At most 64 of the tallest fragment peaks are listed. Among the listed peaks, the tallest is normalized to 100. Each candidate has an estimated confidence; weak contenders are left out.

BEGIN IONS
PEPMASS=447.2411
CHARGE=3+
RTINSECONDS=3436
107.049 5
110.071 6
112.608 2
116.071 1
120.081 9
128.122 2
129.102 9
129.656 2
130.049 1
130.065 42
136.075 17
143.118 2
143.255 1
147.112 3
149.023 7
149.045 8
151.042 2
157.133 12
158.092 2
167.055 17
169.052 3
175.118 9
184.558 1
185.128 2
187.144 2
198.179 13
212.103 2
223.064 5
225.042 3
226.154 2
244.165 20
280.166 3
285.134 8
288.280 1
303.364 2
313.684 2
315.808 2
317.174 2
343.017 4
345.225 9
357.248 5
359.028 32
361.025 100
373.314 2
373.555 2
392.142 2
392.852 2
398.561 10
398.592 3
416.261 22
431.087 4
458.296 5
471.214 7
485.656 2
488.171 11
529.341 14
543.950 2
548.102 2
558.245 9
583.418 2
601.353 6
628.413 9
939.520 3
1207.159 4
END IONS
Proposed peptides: {"FHWSPNITLPK": "fairly high"}
Elemental formula: C65H94N16O15 | Calculated monoisotopic mass: 1338.7085 Da | Mass error: -5.2 ppm | Intensity explained: 16% | Cleavages seen: 7 of 10 | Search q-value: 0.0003 | Taxon: Schistosoma mansoni
Peak identities: 110.071 immonium H, 120.081 immonium F, 129.102 y1-H2O, 147.112 y1, 226.154 y2-H2O, 244.165 y2, 285.134 b2, 357.248 y3, 458.296 y4, 471.214 b3, 558.245 b4

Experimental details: The sample originates from Schistosoma mansoni. Sample conditions: material: esophageal fragment of adult worm; time: adult, 45 days after mouse infection. Protease used: trypsin. Data were collected on Q Exactive HF.